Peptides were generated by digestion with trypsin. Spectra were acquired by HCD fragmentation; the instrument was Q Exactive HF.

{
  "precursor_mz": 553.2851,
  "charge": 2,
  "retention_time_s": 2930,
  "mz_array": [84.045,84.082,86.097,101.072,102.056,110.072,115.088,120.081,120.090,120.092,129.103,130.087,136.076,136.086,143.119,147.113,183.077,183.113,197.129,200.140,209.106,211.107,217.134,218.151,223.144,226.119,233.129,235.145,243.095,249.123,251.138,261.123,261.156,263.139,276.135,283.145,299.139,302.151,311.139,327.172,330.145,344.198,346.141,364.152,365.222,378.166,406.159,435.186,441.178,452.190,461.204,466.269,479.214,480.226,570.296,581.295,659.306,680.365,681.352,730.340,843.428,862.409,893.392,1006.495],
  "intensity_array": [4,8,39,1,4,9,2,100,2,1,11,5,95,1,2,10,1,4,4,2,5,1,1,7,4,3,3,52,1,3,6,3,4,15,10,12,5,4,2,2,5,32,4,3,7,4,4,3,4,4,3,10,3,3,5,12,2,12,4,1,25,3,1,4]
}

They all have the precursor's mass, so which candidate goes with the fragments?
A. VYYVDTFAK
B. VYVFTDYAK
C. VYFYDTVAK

A fits best.

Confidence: 99%
Fragment annotation:
84.08,imm K-17
120.08,imm F
129.10,y1-18
130.09,y1-17
136.08,imm Y
147.11,y1
200.14,y2-18
218.15,y2
235.15,a2
249.12,int TF
263.14,b2
346.14,int DTF-18
364.15,int DTF
365.22,y3
378.17,int YVD
466.27,y4
479.21,int YVDT
581.30,y5
680.37,y6
843.43,y7
1006.50,y8